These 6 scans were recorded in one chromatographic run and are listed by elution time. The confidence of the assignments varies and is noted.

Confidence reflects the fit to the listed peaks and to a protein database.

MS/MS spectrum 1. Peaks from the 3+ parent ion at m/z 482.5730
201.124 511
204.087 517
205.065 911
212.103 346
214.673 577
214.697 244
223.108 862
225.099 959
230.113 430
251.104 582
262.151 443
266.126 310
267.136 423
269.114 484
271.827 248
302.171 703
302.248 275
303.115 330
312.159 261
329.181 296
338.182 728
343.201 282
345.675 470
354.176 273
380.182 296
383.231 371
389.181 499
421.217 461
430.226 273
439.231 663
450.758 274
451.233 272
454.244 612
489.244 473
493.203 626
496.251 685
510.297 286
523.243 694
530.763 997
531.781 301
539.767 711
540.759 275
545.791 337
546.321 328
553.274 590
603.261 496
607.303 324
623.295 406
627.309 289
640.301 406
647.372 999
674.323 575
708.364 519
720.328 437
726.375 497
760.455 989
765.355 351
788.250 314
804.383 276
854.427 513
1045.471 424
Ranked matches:
#1 VTK(lac)HSTVQHSYS [moderate]
What each peak is: b2 (201.124), y2-H2O (251.104), y2 (269.114), int TVQ (329.181), b3-H2O (383.231), int TK(lac)H-H2O (421.217), int TK(lac)H (439.231), y4 (493.203), y9²⁺ (523.243), b9²⁺ (545.791), y5-H2O (603.261), y10²⁺ (623.295), b6-H2O (708.364), y6 (720.328), b6 (726.375), y9 (1045.471)

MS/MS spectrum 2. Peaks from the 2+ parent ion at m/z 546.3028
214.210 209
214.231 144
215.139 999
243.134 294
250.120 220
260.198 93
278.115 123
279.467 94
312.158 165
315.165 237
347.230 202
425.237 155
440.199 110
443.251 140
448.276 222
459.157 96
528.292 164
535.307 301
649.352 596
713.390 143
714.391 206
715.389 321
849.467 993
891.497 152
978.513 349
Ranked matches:
#1 LEK(lac)NSTSLK [strong]
Calculated mass: 1090.5870 Da
Error: +3.7 ppm
Matched intensity: 68%
Residues the ladder does not order: L8-K9
What each peak is: a2 (215.139), b2 (243.134), y2 (260.198), int K(lac)N (315.165), y3 (347.230), y7²⁺ (425.237), b3 (443.251), y4 (448.276), y5 (535.307), y6 (649.352), y7 (849.467), y8 (978.513)

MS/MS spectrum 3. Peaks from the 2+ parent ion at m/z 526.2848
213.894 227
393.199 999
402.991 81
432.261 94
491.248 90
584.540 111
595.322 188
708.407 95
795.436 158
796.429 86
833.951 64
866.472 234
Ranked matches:
#1 GQASLYGK(lac)R [strong]
Calculated mass: 1050.5458 Da
Error: +8.8 ppm
Matched intensity: 32%
Residues the ladder does not order: G1-Q2, G7-R9
What each peak is: y3 (432.261), y4 (595.322), y5 (708.407), y6 (795.436), y7 (866.472)

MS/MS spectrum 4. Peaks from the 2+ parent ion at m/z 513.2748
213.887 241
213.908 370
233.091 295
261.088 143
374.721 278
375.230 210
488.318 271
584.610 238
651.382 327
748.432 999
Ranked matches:
#1 YNPYLK(lac)R [strong]
Calculated mass: 1024.5342 Da
Error: +0.8 ppm
Matched intensity: 60%
Residues the ladder does not order: Y1-N2, L5-R7
What each peak is: b2-NH3 (261.088), y5²⁺ (374.721), y3 (488.318), y4 (651.382), y5 (748.432)

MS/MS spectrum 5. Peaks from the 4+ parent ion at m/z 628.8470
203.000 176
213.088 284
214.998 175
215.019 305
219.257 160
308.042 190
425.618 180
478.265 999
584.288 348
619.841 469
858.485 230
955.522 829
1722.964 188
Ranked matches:
#1 DPLSANHSLKPLPSVPEEKK(lac)PR with an M+1 precursor [very weak]
#2 DPLSANHSLKPLPSVPEEK(lac)KPR with an M+1 precursor [very weak]
What each peak is, taking the likeliest candidate: b2 (213.088), y7²⁺ (478.265), y10²⁺ (619.841), y7 (955.522)

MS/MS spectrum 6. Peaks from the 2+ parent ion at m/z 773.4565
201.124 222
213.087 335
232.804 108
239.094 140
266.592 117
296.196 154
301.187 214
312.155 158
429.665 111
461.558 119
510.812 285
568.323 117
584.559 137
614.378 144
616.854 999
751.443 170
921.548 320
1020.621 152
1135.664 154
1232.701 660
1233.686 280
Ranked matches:
#1 ISIPDVGLHLK(lac)GPK [strong]
Calculated mass: 1544.8926 Da
Error: +3.8 ppm
Matched intensity: 80%
Residues the ladder does not order: I1-S2, G7-L8, L10-K11, G12-K14
What each peak is: b2 (201.124), int PD (213.087), b3-H2O (296.196), y3 (301.187), int PDV (312.155), y9²⁺ (510.812), y10²⁺ (568.323), y5 (614.378), y11²⁺ (616.854), y6 (751.443), y8 (921.548), y9 (1020.621), y10 (1135.664), y11 (1232.701)

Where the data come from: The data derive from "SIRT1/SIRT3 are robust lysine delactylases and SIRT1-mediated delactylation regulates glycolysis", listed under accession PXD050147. Sampled organism(s): Homo sapiens. Sample details: strain: HepG2; material: cells; health: hepatoblastoma; genotype: wild type; extract: lysine lactylation peptide enrichment (pan anti-Kla). Proteolytic enzyme: trypsin. Spectra were recorded on Q Exactive HF using HCD fragmentation.